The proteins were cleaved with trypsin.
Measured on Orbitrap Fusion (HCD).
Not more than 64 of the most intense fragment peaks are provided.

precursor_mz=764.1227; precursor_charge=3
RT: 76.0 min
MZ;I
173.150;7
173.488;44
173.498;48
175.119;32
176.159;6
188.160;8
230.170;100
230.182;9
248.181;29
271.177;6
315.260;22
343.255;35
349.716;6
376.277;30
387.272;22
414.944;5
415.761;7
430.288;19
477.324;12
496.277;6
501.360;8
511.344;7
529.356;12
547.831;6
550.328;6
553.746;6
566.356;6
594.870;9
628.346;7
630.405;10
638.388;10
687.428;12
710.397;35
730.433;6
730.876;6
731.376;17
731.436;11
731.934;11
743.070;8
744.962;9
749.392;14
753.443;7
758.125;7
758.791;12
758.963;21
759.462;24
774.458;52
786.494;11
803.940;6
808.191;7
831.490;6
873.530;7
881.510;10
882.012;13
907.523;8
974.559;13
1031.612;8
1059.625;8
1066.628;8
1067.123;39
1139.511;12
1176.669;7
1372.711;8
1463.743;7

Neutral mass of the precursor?
2289.346 Da; that is (m/z − 1.00728) times 3.

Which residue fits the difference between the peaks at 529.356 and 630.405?
A residue mass of 101.048, that of threonine (T), matches the observed gap of 101.049.

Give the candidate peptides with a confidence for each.
(tmt)-LSVTGVSAASGK(tmt)PAETK(tmt)
Reliability: secure

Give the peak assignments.
m/z 230.170: tag ion
m/z 774.458: y5
m/z 343.255: b1
m/z 376.277: y1
m/z 759.462: b12++ iso1
m/z 315.260: a1
m/z 758.963: b12++
m/z 430.288: b2
m/z 882.012: y14++ iso1
m/z 974.559: y16++
m/z 477.324: y2
m/z 687.428: b5
m/z 529.356: b3
m/z 786.494: b6
m/z 638.388: y8++
m/z 881.510: y14++
m/z 630.405: b4
m/z 594.870: y7++
m/z 501.360: a3
m/z 907.523: b15++
m/z 758.125: parent-H2O+++
m/z 873.530: b7
m/z 511.344: b3-H2O
m/z 566.356: y6++

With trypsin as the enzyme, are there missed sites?
No, none.

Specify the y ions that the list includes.
y1, y2, y5, y6, y7, y8, y14 and y16.

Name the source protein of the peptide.
Calpastatin (CAST, P12675), residues 113 to 129 (other genes whose proteins hold it: 15).